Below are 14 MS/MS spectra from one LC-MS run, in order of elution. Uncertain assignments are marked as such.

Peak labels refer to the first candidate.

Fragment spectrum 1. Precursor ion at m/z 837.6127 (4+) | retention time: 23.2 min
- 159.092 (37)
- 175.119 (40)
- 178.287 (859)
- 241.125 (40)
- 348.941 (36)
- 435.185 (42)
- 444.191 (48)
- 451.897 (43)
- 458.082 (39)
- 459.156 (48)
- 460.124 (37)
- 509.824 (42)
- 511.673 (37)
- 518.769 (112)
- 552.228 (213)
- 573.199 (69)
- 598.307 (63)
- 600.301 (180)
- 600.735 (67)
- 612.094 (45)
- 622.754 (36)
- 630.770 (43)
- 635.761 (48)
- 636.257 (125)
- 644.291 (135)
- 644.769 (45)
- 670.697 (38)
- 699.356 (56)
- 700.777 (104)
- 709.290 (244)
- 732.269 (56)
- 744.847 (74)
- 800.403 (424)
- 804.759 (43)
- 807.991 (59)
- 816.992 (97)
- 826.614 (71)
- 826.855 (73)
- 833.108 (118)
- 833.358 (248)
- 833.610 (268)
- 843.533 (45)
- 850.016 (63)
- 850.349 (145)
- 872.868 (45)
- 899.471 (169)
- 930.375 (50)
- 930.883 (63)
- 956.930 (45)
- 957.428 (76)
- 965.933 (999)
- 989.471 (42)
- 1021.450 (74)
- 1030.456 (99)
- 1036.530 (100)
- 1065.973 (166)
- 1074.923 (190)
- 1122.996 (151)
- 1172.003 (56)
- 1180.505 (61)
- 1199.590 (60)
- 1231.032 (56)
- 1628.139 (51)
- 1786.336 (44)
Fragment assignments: y1 +R 175.119, y5 598.307, y6 +T 699.356, y7 +T 800.403, y8 +V 899.471, y9 +H 1036.530, y9^2+ 518.769, y10 +Y 1199.590, y10^2+ 600.301, y13^2+ +SSD 744.847, y17^2+ 965.933, y17^3+ 644.291, y18^2+ +E 1030.456, y19^2+ +A 1065.973, y20^2+ +N 1122.996, y21^2+ +D 1180.505, y22^2+ +T 1231.032, b4 459.156, b5 +N 573.199, b7^2+ +KW 444.191, b9^2+ +TD 552.228, b11^2+ +NA 644.769, b12^2+ +E 709.290, b15^2+ +PTE 872.868, b16^2+ +D 930.375, b19^2+ +SSD 1074.923, b21^3+ +YH 816.992, b22^3+ +V 850.016, y17-H2O^2+ 956.930, y17-NH3^2+ 957.428, y18-H2O^2+ 1021.450, y21-NH3^2+ 1172.003, b7-H2O^2+ 435.185, b10-NH3^2+ 600.735, b11-H2O^2+ 635.761, b11-NH3^2+ 636.257, b12-NH3^2+ 700.777, precursor-H2O^4+ 833.108, precursor-NH3^4+ 833.358, W immonium 159.092, precursor-NH3^4+ M+1 833.610, b22^3+ M+1 850.349, b16^2+ M+1 930.883
First choice: M[Oxidation]AE[Dehydrated]ENKWTDNAEPTEDSSDYHVTTSQHAR, 0.45 or M[Oxidation]AEE[Dehydrated]NKWTDNAEPTEDSSDYHVTTSQHAR, 0.45

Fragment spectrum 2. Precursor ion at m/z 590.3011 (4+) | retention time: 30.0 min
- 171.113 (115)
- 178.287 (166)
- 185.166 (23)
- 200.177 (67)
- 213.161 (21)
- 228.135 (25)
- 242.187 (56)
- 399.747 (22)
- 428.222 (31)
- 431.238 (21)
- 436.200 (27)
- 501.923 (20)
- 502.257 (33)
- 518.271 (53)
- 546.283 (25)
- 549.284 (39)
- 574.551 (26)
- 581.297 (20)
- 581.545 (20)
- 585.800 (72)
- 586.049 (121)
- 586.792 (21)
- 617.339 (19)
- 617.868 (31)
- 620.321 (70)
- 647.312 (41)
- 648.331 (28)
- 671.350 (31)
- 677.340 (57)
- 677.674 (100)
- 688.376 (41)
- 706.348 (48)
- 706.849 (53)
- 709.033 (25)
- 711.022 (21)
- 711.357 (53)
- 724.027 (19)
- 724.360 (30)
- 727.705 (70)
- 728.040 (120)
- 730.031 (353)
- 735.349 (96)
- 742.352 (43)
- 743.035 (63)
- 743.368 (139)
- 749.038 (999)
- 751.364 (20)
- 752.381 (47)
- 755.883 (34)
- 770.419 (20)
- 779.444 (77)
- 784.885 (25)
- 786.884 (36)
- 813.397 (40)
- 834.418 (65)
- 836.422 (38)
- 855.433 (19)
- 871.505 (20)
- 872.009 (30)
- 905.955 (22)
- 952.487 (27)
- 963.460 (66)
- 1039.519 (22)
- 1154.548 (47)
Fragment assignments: y3 +M[Oxidation]NR 436.200, y4 +I 549.284, y5 +A 620.321, y6 +D 735.349, y7 +V 834.418, y8 +E 963.460, y9^2+ +K 546.283, y11^2+ +SD 647.312, y13^2+ +PI 752.381, y13^3+ 501.923, y15^2+ +PA 836.422, y17^3+ +DR 648.331, y18^3+ +S 677.340, y19^3+ +T 711.022, y20^3+ +G 730.031, y21^3+ +G 749.038, b2 +IG 171.113, b3 +G 228.135, b9 855.433, b9^2+ 428.222, b10 +P 952.487, y6-CH4SO 671.350, y7-CH4SO 770.419, y16-NH3^2+ 905.955, precursor-H2O^4+ 585.800, precursor-NH3^4+ 586.049, int PAPISD 581.297, y13^3+ M+1 502.257, y18^3+ M+1 677.674, y19^3+ M+1 711.357
First choice: IGGTSDRPAPISDKEVDAIM[Oxidation]NR, 0.99
Precursor error: +4.6 ppm; Peptide ends: one end was not made by the enzyme

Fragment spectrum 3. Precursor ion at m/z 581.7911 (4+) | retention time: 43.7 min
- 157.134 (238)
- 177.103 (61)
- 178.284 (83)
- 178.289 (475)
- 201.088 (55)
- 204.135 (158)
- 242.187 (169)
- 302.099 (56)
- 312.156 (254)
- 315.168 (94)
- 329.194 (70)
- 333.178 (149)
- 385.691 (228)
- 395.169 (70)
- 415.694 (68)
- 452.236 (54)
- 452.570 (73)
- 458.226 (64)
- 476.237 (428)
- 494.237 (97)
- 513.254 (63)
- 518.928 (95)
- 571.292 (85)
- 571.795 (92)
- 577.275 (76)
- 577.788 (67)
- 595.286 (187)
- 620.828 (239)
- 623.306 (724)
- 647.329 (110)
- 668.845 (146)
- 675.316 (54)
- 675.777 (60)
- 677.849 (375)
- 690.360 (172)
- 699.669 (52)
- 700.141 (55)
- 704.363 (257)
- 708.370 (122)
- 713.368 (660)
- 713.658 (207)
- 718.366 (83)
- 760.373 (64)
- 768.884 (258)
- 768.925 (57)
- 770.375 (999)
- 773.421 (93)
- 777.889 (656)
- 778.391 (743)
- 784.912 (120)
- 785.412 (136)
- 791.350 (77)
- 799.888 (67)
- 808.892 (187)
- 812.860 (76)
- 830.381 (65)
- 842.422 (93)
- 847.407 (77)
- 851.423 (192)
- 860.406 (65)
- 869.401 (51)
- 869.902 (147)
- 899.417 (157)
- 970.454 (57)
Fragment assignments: y2 +GK 204.135, y3 +E 333.178, y4 +E[Methyl] 476.237, y5 +F 623.306, y5^2+ 312.156, y6 +F 770.375, y6^2+ 385.691, y7 +E 899.417, y8 +A 970.454, y14^2+ 808.892, b3 +EQH 395.169, b4 +V 494.237, b5 +T 595.286, b6 +I 708.370, b10^2+ 571.292, b11^2+ +V 620.828, b12^2+ +N 677.849, b12^3+ 452.236, b13^2+ +A 713.368, b14^2+ +E 777.889, b14^3+ 518.928, b15^2+ +F 851.423, y3-H2O 315.168, y4-H2O 458.226, y14-H2O^2+ 799.888, b6-H2O 690.360, b12-H2O^2+ 668.845, b13-H2O^2+ 704.363, b14-H2O^2+ 768.884, b15-H2O^2+ 842.422, int AE 201.088, int PAHQVN 647.329, b12^3+ M+1 452.570, b10^2+ M+1 571.795, b14^2+ M+1 778.391
First choice: EQHVTIPAHQVNAEFFE[Methyl]EGK, 0.90
Precursor error: +5.1 ppm

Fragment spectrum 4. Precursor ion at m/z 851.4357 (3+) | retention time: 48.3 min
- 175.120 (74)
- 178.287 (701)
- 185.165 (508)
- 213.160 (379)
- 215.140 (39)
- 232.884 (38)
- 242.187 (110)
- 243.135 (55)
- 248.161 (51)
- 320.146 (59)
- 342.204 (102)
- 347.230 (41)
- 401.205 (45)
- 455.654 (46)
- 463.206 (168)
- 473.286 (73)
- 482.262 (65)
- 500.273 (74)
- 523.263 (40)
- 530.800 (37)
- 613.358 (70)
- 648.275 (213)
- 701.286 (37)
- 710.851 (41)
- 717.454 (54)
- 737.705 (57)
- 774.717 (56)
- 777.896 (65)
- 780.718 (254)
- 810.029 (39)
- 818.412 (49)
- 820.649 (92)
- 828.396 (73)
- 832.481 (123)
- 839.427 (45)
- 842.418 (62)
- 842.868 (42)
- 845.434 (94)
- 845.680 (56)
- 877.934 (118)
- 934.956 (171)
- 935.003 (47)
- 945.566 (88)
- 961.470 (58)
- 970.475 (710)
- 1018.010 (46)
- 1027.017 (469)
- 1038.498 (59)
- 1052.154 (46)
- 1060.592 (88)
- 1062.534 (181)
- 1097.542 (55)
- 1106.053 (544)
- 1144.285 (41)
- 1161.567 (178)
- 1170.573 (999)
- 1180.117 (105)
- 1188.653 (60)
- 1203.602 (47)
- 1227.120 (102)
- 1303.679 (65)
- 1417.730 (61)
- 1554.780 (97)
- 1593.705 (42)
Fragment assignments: none made
First choice: none found

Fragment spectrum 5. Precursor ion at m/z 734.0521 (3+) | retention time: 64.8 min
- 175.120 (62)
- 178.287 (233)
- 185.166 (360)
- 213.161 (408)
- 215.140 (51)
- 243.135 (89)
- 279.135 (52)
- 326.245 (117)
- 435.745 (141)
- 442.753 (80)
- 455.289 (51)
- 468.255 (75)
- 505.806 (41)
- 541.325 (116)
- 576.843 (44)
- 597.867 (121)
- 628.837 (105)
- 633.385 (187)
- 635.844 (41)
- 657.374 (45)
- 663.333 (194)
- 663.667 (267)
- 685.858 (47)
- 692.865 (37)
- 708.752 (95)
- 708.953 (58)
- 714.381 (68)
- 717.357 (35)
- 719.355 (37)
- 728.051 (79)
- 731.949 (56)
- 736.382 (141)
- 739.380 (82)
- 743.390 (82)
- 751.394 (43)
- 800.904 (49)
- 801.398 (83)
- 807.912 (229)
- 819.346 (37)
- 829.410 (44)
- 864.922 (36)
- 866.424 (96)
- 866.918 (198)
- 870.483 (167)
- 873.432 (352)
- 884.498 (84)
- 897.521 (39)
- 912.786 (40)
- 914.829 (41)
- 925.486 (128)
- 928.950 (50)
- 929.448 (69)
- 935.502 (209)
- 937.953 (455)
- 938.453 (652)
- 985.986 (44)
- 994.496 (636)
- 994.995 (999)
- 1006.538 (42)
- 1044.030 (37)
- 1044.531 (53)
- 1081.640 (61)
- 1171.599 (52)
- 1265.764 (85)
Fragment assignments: y1 +R 175.120, y7 870.483, y7^2+ 435.745, y11^2+ 628.837, y12^2+ +N 685.858, y13^2+ +T 736.382, y14^2+ +E[Methyl] 807.912, y15^2+ +M 873.432, y16^2+ +E 937.953, y17^2+ +I 994.496, y17^3+ 663.333, y18^2+ +V 1044.030, b2 +LV 213.161, b3 +I 326.245, b4 +E 455.289, y15-NH3^2+ 864.922, y16-H2O^2+ 928.950, y16-NH3^2+ 929.448, y17-NH3^2+ 985.986, a2 185.166, precursor-H2O^3+ 728.051, int TI 215.140, int IE 243.135, y17^3+ M+1 663.667, y16^2+ M+1 938.453, y17^2+ M+1 994.995, y18^2+ M+1 1044.531
First choice: LVIEME[Methyl]TNGTIDPEEAIRR, 0.75 or LVIEMETNGTID[Methyl]PEEAIRR, 0.05

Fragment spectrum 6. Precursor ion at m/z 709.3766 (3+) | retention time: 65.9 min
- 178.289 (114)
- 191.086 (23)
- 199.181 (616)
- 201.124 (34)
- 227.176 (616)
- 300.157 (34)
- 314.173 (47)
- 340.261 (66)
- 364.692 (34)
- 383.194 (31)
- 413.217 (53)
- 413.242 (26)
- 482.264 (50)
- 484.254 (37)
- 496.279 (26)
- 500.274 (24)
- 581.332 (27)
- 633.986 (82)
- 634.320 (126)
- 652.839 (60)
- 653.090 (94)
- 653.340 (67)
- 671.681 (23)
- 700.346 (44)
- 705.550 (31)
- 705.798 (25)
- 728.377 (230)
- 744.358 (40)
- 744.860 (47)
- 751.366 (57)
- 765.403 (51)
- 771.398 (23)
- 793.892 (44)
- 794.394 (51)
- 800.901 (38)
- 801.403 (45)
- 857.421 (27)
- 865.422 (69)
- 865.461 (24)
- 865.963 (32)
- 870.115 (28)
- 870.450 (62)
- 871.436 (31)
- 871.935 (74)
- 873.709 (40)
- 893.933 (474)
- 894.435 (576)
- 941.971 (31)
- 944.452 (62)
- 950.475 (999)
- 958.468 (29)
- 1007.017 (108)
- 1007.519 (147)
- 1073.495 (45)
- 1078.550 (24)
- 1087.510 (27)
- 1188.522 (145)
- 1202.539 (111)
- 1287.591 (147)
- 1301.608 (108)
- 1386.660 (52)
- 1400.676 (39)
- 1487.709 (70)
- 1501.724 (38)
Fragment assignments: y3 +HEK 413.217, y4 +A 484.254, y6 +PF 728.377, y6^2+ 364.692, y7 +E 857.421, y8 +S 944.452, y9 +E 1073.495, y10 +D 1188.522, y11 +V 1287.591, y12 +V 1386.660, y13 +T 1487.709, y13^2+ 744.358, y14^2+ +V 793.892, y15^2+ +E[Methyl] 865.422, y16^2+ +G 893.933, y17^2+ +I 950.475, y17^3+ 633.986, y18^2+ +L 1007.017, y18^3+ 671.681, b2 +IL 227.176, b3 +I 340.261, a2 199.181, int VT 201.124, int GE[Methyl]V 300.157, int IGE[Methyl] 314.173, int IGE[Methyl]V 413.242, y17^3+ M+1 634.320, y13^2+ M+1 744.860, y14^2+ M+1 794.394, y16^2+ M+1 894.435, y18^2+ M+1 1007.519
First choice: ILIGE[Methyl]VTVVDESEPFAHEK, 0.80

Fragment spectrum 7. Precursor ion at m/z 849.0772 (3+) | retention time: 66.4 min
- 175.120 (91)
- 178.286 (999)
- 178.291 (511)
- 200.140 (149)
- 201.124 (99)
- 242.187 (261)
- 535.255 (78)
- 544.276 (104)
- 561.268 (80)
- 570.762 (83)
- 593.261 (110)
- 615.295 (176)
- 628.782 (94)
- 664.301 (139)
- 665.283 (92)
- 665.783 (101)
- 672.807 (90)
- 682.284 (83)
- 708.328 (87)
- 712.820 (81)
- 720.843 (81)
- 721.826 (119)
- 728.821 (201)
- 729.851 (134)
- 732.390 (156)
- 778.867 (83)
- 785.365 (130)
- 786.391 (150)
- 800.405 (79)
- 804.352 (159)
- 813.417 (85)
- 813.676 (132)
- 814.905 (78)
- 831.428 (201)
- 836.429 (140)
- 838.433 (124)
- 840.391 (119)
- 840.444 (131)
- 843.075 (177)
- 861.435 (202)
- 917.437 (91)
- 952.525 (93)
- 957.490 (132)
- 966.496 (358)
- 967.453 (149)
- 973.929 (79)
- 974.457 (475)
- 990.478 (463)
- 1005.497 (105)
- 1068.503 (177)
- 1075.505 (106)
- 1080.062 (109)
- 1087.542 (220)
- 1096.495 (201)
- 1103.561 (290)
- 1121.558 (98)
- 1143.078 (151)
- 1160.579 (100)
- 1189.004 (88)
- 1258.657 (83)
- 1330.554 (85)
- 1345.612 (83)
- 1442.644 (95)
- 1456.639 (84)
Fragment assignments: y1 +R 175.120, y4 +EEQ 561.268, y6 +NE 804.352, y7 +I 917.437, y8 +G 974.457, y9 +L 1087.542, y9^2+ 544.276, b12 1345.612, b13^2+ +I 729.851, b14^2+ +L 786.391, b15^2+ +G 814.905, b12-H2O^2+ 664.301, b13-H2O^2+ 720.843, precursor-H2O^3+ 843.075
First choice: IHN[Deamidated]GDM[Oxidation]QQTVFGILGINEEEQR, 0.30 or IHNGDM[Oxidation]QQTVFGILGINEEEQR selected as M+1, 0.10

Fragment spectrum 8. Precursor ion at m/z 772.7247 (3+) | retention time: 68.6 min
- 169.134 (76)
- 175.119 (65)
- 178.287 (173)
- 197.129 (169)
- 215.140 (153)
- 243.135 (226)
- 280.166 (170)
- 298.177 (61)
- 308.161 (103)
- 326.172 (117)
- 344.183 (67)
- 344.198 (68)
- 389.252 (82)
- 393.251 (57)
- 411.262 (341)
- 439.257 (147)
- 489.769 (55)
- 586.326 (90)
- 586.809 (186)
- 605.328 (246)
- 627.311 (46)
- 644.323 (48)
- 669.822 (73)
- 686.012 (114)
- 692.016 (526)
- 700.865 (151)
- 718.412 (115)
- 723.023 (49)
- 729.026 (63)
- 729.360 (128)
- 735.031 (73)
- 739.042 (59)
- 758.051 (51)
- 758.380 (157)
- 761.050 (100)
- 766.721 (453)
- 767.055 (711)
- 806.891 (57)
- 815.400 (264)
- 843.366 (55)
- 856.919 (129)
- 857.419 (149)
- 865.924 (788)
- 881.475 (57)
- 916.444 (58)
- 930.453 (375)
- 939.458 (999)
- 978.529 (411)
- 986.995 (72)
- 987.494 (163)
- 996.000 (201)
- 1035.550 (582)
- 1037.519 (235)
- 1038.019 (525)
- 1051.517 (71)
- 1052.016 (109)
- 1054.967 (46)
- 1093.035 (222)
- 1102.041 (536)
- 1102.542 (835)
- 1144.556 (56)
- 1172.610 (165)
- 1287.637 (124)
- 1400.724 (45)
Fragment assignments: y1 +R 175.119, y3 +TL 389.252, y5 +SE 605.328, y6 +I 718.412, y7 +Y 881.475, y8 +P 978.529, y8^2+ 489.769, y9 +G 1035.550, y10 +H 1172.610, y10^2+ 586.809, y11 +D 1287.637, y11^2+ 644.323, y12 +L 1400.724, y12^2+ 700.865, y13^2+ +D 758.380, y14^2+ +N 815.400, y15^2+ +T 865.924, y16^2+ +F 939.458, y17^2+ +L 996.000, y18^2+ +T[Dehydrated] 1037.519, y18^3+ 692.016, y19^2+ +E 1102.041, y19^3+ 735.031, b2 +IE 243.135, b3 +T[Dehydrated] 326.172, b4 +L 439.257, b5 +F 586.326, b8 +TND 916.444, b10 +LD 1144.556, b12^2+ +HG 669.822, y14-NH3^2+ 806.891, y15-H2O^2+ 856.919, y15-NH3^2+ 857.419, y16-H2O^2+ 930.453, y17-H2O^2+ 986.995, y17-NH3^2+ 987.494, y19-H2O^2+ 1093.035, b3-H2O 308.161, a2 215.140, a3 298.177, a4 411.262, precursor-H2O^3+ 766.721, precursor-NH3^3+ 767.055, int T[Dehydrated]L-CO 169.134, int T[Dehydrated]L 197.129, int ETL 344.183, int T[Dehydrated]LF 344.198, y18^2+ M+1 1038.019, y19^2+ M+1 1102.542
First choice: IET[Dehydrated]LFTNDLDHGPYISETLR, 0.80 or IETLFT[Dehydrated]NDLDHGPYISETLR, 0.10

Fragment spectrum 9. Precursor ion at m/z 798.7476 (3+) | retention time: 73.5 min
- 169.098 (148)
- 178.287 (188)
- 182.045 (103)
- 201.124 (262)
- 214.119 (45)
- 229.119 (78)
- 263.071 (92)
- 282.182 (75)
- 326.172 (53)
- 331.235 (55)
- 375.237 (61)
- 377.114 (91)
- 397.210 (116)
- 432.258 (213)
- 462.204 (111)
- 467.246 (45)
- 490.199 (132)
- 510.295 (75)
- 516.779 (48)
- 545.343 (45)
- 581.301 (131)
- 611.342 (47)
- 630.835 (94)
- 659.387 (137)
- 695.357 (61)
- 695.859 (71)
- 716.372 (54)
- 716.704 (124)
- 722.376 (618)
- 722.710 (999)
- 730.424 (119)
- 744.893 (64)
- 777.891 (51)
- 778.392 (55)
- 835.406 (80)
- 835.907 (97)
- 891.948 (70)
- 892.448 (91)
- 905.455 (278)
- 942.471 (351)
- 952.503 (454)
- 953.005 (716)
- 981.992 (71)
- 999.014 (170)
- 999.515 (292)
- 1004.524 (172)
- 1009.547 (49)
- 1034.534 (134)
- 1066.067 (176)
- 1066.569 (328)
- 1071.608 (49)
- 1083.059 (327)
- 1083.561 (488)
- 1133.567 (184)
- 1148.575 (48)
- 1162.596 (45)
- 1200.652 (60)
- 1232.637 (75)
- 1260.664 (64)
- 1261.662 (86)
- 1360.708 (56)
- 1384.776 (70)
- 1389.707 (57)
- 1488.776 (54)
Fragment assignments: none made
First choice: no confident match

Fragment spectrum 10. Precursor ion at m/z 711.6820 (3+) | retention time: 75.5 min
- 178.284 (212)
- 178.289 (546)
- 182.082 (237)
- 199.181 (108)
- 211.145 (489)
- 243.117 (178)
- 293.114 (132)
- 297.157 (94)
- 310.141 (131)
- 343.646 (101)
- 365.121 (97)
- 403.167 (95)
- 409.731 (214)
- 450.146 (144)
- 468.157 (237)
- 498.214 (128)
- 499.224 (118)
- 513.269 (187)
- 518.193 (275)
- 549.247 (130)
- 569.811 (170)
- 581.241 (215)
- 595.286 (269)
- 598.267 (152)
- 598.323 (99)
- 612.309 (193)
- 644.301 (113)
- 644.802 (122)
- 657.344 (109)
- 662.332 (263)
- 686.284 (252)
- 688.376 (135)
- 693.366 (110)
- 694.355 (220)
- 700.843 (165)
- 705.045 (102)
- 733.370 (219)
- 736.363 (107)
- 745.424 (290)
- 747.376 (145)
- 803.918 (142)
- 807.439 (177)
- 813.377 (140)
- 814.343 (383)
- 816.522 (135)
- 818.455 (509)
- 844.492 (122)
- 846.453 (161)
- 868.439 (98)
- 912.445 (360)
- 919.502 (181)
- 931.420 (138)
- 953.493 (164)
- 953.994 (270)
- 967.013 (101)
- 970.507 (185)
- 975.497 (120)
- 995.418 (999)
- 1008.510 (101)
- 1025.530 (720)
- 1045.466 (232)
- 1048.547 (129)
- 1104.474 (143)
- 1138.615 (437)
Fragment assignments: y1 +Y 182.082, y2 +Q 310.141, y9 995.418, b8 813.377, b9 +V 912.445, b10 +L 1025.530, b11 +I 1138.615, y2-NH3 293.114, y9-CH4SO 931.420, b10-NH3 1008.510, int PAQ 297.157, int PGTDM[Oxidation] 518.193
First choice: IVDAQGNDVLIPGTDM[Oxidation]PAQY, 0.70 or IVDAQGNDVLIP[Oxidation]GTDMPAQY, 0.20

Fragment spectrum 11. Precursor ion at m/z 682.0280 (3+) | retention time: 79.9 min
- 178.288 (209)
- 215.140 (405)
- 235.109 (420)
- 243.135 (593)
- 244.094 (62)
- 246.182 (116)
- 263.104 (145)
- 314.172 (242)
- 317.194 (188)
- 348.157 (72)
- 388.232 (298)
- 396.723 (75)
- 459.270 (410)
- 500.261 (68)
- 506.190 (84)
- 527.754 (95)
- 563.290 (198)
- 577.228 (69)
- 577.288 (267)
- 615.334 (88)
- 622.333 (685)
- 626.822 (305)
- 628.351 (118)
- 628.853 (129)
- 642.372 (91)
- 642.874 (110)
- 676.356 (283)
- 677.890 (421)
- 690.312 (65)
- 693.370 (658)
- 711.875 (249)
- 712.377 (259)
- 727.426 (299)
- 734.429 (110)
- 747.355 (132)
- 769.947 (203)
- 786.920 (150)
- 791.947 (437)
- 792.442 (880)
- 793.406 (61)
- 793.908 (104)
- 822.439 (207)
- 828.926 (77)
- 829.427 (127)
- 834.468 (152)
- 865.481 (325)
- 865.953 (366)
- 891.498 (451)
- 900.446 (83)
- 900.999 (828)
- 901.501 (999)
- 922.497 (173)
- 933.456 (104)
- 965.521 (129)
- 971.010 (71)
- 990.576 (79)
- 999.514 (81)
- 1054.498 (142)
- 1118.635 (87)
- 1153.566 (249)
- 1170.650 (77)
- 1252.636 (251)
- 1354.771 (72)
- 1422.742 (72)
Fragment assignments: y3 +GAR[Methyl] 317.194, y4 +A 388.232, y5 +A 459.270, y6 +Y 622.333, y7 +A 693.370, y8 +V 792.442, y8^2+ 396.723, y10 +VV 990.576, y11 +Q 1118.635, y12^2+ +H 628.351, y13 +V 1354.771, y13^2+ 677.890, y14^2+ +L 734.429, y15^2+ +A 769.947, y16^2+ +E 834.468, b2 +DF 263.104, b4 +NE 506.190, b5 +A 577.228, b6 +L 690.312, b9 +VHQ 1054.498, b9^2+ 527.754, b10 +V 1153.566, b10^2+ 577.288, b11 +V 1252.636, b11^2+ 626.822, b12^2+ +V 676.356, b13 +A 1422.742, b13^2+ 711.875, b14^2+ +Y 793.406, b15^2+ +A 828.926, a2 235.109, int NE 244.094, int EAL 314.172, y12^2+ M+1 628.853, b13^2+ M+1 712.377, b14^2+ M+1 793.908, b15^2+ M+1 829.427
First choice: DFNEALVHQVVVAYAAGAR[Methyl], 0.85
Precursor error: +4.1 ppm

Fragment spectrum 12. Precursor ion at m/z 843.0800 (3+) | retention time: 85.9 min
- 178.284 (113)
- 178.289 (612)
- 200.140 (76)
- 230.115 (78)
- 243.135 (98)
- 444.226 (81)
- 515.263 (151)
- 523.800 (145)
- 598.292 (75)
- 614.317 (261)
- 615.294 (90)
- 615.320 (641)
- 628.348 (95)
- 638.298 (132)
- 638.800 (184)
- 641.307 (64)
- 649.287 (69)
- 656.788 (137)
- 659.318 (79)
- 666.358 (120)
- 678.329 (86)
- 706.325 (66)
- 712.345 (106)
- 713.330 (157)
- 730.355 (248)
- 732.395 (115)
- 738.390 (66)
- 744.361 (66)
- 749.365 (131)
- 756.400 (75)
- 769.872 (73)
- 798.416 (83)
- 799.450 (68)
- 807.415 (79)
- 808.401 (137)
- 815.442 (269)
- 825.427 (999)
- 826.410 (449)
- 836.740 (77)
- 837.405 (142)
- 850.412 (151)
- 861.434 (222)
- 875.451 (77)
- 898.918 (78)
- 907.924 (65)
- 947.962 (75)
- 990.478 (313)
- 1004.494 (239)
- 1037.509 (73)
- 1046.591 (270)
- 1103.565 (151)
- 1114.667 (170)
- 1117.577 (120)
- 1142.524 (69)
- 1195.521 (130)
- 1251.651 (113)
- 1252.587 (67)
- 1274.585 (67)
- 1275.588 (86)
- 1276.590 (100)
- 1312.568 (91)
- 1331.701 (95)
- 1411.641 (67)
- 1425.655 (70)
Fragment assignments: y7 732.395, y8 +E 861.434, y9 +E[Methyl] 1004.494, y10 +L 1117.577, b10^2+ 649.287, y13-H2O^2+ 744.361, precursor-NH3^3+ 837.405
First choice: NTLLHEQWC[Carbamidomethyl]DLLE[Methyl]ENSVDAVK, 0.20 or NTLLHEQWC[Carbamidomethyl]DLLEE[Methyl]NSVDAVK, 0.10

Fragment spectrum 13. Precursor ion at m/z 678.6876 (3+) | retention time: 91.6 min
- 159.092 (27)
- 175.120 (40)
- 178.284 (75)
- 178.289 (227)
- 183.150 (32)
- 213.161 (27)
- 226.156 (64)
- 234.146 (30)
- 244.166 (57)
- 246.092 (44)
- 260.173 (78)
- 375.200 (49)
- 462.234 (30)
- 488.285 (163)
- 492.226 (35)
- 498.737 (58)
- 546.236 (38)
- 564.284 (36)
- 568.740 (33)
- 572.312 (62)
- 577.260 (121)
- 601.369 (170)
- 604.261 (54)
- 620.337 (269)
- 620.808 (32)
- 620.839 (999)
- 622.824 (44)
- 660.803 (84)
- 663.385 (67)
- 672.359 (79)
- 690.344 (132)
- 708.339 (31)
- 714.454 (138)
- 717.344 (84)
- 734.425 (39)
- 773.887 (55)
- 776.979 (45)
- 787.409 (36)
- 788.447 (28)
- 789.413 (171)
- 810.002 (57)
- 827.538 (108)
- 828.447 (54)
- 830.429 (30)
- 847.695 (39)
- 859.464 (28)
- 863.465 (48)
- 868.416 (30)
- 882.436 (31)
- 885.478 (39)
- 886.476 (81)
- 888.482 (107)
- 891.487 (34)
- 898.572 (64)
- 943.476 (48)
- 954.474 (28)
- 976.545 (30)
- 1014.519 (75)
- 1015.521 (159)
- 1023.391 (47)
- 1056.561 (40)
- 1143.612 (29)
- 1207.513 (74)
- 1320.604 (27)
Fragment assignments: y1 +R 175.120, y3 +D[Methyl]A 375.200, y4 +I 488.285, y5 +L 601.369, y6 +L 714.454, y7 +I 827.538, y8 +A 898.572, y16^2+ 859.464, b2 +NM 246.092, b6 546.236, b10 1023.391, b12 +LA 1207.513, b13 +I 1320.604, y17-NH3^2+ 886.476
First choice: NMATGASTC[Carbamidomethyl]ELAILLID[Methyl]AR, 0.55 or NMATGASTC[Carbamidomethyl]ELAILLIDAR[Methyl], 0.25

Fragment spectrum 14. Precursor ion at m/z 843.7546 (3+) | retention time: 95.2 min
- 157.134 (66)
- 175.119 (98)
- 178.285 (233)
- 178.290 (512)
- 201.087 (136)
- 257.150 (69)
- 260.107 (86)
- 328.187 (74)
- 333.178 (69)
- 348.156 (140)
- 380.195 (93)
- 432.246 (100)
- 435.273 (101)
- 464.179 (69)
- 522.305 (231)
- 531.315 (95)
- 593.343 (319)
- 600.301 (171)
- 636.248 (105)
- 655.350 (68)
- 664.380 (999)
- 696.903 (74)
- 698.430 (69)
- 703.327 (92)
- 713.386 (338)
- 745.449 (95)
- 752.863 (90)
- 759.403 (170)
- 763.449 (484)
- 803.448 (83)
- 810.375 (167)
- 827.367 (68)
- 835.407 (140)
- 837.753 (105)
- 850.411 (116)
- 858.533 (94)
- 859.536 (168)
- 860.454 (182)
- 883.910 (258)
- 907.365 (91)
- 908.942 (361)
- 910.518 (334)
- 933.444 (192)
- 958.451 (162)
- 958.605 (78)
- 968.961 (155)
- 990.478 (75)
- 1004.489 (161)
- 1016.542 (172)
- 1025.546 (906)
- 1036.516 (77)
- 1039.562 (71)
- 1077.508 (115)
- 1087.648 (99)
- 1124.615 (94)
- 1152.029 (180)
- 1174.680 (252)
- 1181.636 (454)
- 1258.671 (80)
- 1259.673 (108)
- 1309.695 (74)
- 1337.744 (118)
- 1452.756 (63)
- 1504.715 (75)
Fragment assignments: y1 +R 175.119, y3 +FI 435.273, y4 +S 522.305, y5 +A 593.343, y6 +A 664.380, y7 +V 763.449, y8 +F 910.518, y9 +D 1025.546, y10 +V 1124.615, y11 +G 1181.636, y12 +Q 1309.695, y12^2+ 655.350, y13 +E[Methyl] 1452.756, y15^2+ +GC[Carbamidomethyl] 835.407, y16^2+ +F 908.942, b5 600.301, b6 +I 713.386, b7 +F 860.454, b9 +GC[Carbamidomethyl] 1077.508, b12^2+ +E[Methyl]QG 703.327, b13 +V 1504.715, b13^2+ 752.863, b14^2+ +D 810.375, b15^2+ +F 883.910, b16^2+ +V 933.444, b17^2+ +A 968.961, b18^2+ +A 1004.489, precursor-H2O^3+ 837.753
First choice: DKQDLIFGC[Carbamidomethyl]E[Methyl]QGVDFVAASFIR, 0.90
Precursor error: +2.0 ppm

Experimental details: Taxon: Escherichia coli. Recorded for this sample: fraction: peptide SEC fraction 8. Proteolysis: trypsin. How were the spectra acquired? On Orbitrap Fusion Lumos, using HCD.